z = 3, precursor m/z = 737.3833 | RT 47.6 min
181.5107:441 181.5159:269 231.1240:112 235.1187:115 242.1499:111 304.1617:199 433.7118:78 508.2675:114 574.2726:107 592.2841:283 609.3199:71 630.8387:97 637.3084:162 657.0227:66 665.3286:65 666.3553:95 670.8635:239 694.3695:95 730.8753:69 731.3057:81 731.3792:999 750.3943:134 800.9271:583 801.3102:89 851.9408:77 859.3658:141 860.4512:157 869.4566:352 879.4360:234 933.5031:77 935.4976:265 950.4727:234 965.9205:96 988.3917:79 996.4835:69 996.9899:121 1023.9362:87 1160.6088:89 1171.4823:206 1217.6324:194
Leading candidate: ESQKHPTGKGPLAEIEFWR, probability 99%
Mods: none; Theoretical neutral mass: 2209.1280 Da; Intensity explained: 59%; Stretches of unproven order: S2-Q3, P6-K9, P11-L12, F17-R19
Peak labels: y3 = 508.2675; y4 = 637.3084; y5 = 750.3943; y6 = 879.4360; y7 = 950.4727; y9 = 1160.6088; y10 = 1217.6324; y10(2+) = 609.3199; y14(2+) = 800.9271; y15(2+) = 869.4566; y16(2+) = 933.5031; y18(3+) = 694.3695; b12(2+) = 630.8387; b13(2+) = 666.3553; b14(2+) = 730.8753; b16(2+) = 851.9408; y15-H2O(2+) = 860.4512; b5-H2O = 592.2841; prec-H2O(3+) = 731.3792; int(HP) = 235.1187

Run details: This one is from Chlamydomonas reinhardtii. Deciliated cilia cross-linked in situ with 1 mM DSSO, acetone precipitated, reduced, alkylated, digested with trypsin/LysC, C18 desalted, fractionated by Superdex 30 size exclusion chromatography; Orbitrap Eclipse LC-MS with FAIMS at several compensation voltages. Experimental condition: strain: CC-4422 (dhc1b-3, mt+); genotype: dhc1b-3 temperature-sensitive dynein-2 heavy chain mutant; material: cilia; treatment: 34 °C for 10 hours, in situ DSSO cross-linking; medium: Tris-acetate-phosphate (TAP); extract: DSSO cross-linked peptides, size exclusion chromatography fraction; fraction: SEC B12. Proteins were subjected to digestion with trypsin. Instrument = Orbitrap Eclipse.